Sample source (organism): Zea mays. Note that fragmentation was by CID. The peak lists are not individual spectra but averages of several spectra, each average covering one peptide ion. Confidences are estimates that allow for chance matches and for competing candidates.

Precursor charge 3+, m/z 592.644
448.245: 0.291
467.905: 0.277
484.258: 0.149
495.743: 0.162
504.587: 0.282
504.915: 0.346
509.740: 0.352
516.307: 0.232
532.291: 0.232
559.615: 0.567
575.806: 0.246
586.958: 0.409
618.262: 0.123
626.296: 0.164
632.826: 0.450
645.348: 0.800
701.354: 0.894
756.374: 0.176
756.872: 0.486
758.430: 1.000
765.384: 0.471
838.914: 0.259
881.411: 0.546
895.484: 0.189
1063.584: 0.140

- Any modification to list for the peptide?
  No, none to report.

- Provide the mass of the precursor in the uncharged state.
  Neutral mass: 1774.910 Da; formula: (m/z − 1.00728) × 3.

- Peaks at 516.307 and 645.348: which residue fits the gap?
  The spacing of 129.041 matches glutamate (E), whose residue mass is 129.043.

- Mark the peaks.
  758.430 -> y6+ | 701.354 -> y12++ | 645.348 -> y5+ | 559.615 -> y14+++ | 881.411 -> b8+ | 756.872 -> y13-NH3++ | 765.384 -> y13++ | 632.826 -> y11++ | 586.958 -> prec-NH3+++ | 509.740 -> b9++ | 448.245 -> y7++ | 467.905 -> y12+++ | 838.914 -> y14++ | 575.806 -> y10++ | 532.291 -> y9++ | 516.307 -> y4+ | 895.484 -> y7+ | 756.374 -> y13-H2O++ | 626.296 -> b5+ | 1063.584 -> y9+

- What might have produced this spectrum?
  VFQHNSPAHLEEVLR, 99%